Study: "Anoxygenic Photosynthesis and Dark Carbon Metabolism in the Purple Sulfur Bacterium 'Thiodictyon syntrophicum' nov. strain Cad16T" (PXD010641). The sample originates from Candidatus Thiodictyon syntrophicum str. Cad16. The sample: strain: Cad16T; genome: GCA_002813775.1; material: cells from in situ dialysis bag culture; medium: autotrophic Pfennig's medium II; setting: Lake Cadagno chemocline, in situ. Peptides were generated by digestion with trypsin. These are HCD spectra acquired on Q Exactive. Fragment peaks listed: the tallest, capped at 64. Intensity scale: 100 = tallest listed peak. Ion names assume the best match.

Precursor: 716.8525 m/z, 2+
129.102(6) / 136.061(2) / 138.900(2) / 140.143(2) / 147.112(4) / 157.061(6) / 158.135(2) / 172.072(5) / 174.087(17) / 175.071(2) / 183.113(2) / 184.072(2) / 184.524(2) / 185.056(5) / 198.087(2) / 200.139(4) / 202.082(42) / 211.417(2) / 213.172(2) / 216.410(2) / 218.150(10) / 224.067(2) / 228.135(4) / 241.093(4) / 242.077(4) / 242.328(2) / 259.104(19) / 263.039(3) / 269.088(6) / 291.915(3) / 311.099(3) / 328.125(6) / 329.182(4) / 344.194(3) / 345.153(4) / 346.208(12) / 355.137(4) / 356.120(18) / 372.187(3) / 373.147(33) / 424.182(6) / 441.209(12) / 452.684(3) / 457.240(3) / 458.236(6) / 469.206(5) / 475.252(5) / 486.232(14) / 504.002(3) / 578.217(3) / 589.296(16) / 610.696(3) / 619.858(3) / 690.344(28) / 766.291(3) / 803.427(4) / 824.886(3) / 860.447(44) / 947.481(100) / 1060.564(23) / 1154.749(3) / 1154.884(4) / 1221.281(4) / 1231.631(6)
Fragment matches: [(147.112, "y1 +K"), (218.150, "y2 +A"), (346.208, "y3 +Q"), (475.252, "y4 +E"), (589.296, "y5 +N"), (690.344, "y6 +T"), (803.427, "y7 +L"), (860.447, "y8 +G"), (947.481, "y9 +S"), (1060.564, "y10 +I"), (1231.631, "y12 +GN"), (202.082, "b2 +NS"), (259.104, "b3 +G"), (373.147, "b4 +N"), (486.232, "b5 +I"), (129.102, "y1-H2O"), (200.139, "y2-H2O"), (329.182, "y3-NH3"), (457.240, "y4-H2O"), (184.072, "b2-H2O"), (185.056, "b2-NH3"), (241.093, "b3-H2O"), (242.077, "b3-NH3"), (355.137, "b4-H2O"), (356.120, "b4-NH3"), (469.206, "b5-NH3"), (174.087, "a2"), (345.153, "a4"), (458.236, "a5"), (172.072, "internal GN"), (228.135, "internal NI"), (372.187, "internal SGNI")]
Possible identities:
- NSGNISGLTNEQAK | 99%
Modifications: none
Backbone bonds with an ion: 12 of 13
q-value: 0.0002
From protein: Light-harvesting protein (THSYN_31000, A0A2K8UIG6)
Residues: 2-15
Order taken from the database: N1-S2